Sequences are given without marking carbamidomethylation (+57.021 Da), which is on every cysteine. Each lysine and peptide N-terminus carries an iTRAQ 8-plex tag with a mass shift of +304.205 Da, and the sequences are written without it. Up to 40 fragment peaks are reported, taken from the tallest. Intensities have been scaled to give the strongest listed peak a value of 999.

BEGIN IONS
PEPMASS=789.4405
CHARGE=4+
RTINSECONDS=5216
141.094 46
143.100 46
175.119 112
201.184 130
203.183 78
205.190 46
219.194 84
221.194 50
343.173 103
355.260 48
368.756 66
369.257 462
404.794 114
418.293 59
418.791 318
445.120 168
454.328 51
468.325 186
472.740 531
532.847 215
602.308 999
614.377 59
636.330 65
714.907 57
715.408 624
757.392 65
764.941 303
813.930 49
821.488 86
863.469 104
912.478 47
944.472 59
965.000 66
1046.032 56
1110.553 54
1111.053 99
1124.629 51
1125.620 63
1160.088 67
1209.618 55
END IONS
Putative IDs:
1. KVVEYSDVILEVLDARDPLGCR [almost certain, 99%]
Precursor mass error: +0.4 ppm; Explained intensity: 79%; Backbone bonds with an ion: 12 of 21; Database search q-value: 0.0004
Peak labels:
y1 175.119
internal DAR 343.173
b1 2+ 369.257
b2 2+ 418.791
b3 2+ 468.325
y8 2+ 472.740
b4 2+ 532.847
y5 602.308
b5 2+ 614.377
y11 2+ 636.330
b7 2+ 715.408
y13 2+ 757.392
b8 2+ 764.941
y14 2+ 813.930
b9 2+ 821.488
y15 2+ 863.469
y16-NH3 2+ 912.478
y8 944.472
y18 2+ 1046.032
y19 2+ 1110.553
y19 2+ iso1 1111.053
y20 2+ 1160.088
y21 2+ 1209.618

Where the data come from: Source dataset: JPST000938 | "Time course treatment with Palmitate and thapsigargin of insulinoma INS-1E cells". Species of origin: Rattus rattus. Recorded for this sample: material: INS-1E insulinoma cells; strain: INS-1E. Digestion of the proteins employed trypsin. Measured on LTQ Orbitrap Velos (HCD).